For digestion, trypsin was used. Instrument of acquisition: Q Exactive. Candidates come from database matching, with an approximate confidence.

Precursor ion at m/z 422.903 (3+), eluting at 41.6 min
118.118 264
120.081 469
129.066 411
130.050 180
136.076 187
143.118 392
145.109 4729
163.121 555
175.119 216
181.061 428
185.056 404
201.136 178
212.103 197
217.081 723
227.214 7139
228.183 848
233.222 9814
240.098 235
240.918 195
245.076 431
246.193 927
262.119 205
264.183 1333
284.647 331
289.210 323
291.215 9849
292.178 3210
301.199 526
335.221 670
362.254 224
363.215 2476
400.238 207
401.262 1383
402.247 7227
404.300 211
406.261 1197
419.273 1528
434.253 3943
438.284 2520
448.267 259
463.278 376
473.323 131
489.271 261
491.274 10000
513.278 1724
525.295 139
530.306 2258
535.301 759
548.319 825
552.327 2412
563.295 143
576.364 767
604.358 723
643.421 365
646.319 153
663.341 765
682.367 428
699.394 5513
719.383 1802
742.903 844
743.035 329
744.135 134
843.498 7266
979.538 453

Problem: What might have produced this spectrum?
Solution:
1. [+144.1021]-FAAGLDEQK[+144.1021] [99%]

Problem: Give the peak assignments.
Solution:
| m/z | ion |
|---|---|
| 120.081 | immonium F |
| 129.066 | int(AG) |
| 145.109 | intact tag |
| 217.081 | int(DE-CO) |
| 245.076 | int(DE) |
| 264.183 | a1 |
| 291.215 | y1 |
| 292.178 | b1 |
| 335.221 | a2 |
| 363.215 | b2 |
| 401.262 | y2-H2O |
| 402.247 | y2-NH3 |
| 406.261 | a3 |
| 419.273 | y2 |
| 434.253 | b3 |
| 463.278 | a4 |
| 491.274 | b4 |
| 530.306 | y3-H2O |
| 548.319 | y3 |
| 576.364 | a5 |
| 604.358 | b5 |
| 646.319 | y4-NH3 |
| 663.341 | y4 |
| 719.383 | b6 |

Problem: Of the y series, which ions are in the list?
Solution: y1, y2, y3 and y4.

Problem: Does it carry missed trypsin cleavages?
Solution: Zero.

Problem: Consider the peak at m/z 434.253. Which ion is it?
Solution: The peak at m/z 434.253 comes from b3, that is, the first 3 residues (FAA), charge 1+.